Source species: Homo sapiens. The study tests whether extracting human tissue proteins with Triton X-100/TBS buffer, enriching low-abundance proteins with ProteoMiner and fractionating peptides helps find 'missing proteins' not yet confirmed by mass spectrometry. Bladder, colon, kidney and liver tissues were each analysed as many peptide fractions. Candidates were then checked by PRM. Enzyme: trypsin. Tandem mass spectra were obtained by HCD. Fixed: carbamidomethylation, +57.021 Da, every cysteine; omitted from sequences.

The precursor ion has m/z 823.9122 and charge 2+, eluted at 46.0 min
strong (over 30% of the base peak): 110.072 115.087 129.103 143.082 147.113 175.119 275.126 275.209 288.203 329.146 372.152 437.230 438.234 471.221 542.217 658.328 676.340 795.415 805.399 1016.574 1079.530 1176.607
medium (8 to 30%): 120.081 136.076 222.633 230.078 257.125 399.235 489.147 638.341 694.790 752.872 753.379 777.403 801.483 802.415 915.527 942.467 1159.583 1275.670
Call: [Carbamyl]-VNDVCTNGQDLIKK
Conf.: very strong, 99%
Modified residues: carbamylation on the N-terminus
Elemental formula: C67H115N21O25S
Mass error: +0.3 ppm
Share of listed intensity explained: 48%
Backbone bonds with an ion: 9 of 13
Measured neutral mass: 1645.810 Da
Residues whose order the peaks leave open: G8-I12
Peak annotations: 147.113 y1+; 275.209 y2+; 801.483 y7+; 915.527 y8+; 1016.574 y9+; 1176.607 y10+; 1275.670 y11+; 638.341 y11++; 752.872 y13++; 143.082 b1+; 257.125 b2+; 372.152 b3+; 471.221 b4+; 129.103 y1-H2O+; 1159.583 y10-NH3+; 115.087 a1+; 329.146 internal NDV; 753.379 y13++ 13C